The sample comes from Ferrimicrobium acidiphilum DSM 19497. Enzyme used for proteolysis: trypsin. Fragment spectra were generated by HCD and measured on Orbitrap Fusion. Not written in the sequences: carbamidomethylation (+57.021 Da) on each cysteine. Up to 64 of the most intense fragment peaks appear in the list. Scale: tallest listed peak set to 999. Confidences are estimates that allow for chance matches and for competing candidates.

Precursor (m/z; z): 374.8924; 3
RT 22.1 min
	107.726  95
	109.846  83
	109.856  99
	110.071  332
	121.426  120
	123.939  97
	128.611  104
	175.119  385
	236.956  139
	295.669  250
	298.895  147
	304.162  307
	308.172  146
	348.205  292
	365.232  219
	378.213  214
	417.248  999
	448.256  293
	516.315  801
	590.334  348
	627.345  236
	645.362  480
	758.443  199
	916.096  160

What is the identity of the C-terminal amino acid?
R = arginine.

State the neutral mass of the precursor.
It is 1121.655 Da, since (m/z − 1.00728) × 3 gives that value.

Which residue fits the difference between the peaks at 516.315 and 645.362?
The step is 129.047; glutamate (E) has residue mass 129.043 and matches it.

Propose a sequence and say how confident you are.
KVHLEVLER
Confidence: firm, 99%

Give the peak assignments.
immonium H at 110.071; y1 at 175.119; b5-NH3²⁺ at 295.669; y2 at 304.162; b3-NH3 at 348.205; b3 at 365.232; y3 at 417.248; y7²⁺ at 448.256; y4 at 516.315; b5-NH3 at 590.334; y5-H2O at 627.345; y5 at 645.362; y6 at 758.443

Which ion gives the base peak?
The m/z 417.248 peak is y3, meaning the last 3 residues (LER), charge 1+.

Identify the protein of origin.
Putative acyl-CoA dehydrogenase AidB (aidB, A0A0D8FRF4), residues 294 to 302.